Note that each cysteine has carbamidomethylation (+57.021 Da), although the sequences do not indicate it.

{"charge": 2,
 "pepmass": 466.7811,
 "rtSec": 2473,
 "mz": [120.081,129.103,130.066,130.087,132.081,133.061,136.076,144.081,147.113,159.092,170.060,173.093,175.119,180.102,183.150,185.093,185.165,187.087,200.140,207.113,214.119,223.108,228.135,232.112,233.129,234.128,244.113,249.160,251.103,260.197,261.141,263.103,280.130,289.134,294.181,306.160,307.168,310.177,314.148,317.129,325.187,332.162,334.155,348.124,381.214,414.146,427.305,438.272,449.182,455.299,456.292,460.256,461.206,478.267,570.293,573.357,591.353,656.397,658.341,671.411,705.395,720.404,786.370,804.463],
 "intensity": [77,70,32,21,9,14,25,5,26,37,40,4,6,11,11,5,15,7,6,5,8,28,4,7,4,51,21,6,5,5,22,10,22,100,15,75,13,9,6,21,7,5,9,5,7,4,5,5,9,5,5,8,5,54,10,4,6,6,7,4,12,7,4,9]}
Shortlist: {"KVNIPSFK": "firm"}
Chemical formula: C44H73N11O11 | Calculated mass: 931.5491 Da | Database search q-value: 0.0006 | Measured neutral mass: 931.548 Da
Marked peaks: 120.081 (Imm-F), 129.103 (y1-H2O), 130.087 (y1-NH3), 147.113 (y1), 294.181 (y2), 314.148 (int PSF-H2O), 325.187 (b3-NH3), 332.162 (int PSF), 381.214 (y3), 427.305 (a4), 438.272 (b4-NH3), 455.299 (b4), 460.256 (y4-H2O), 478.267 (y4), 591.353 (y5), 705.395 (y6), 804.463 (y7)

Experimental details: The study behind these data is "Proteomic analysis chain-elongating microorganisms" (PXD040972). Sample details: organism: Clostridium kluyveri-dominated enrichment culture; material: cell pellet; medium: mineral medium. Proteolysis was carried out with trypsin. The spectra come from Q Exactive, and fragmentation was by HCD.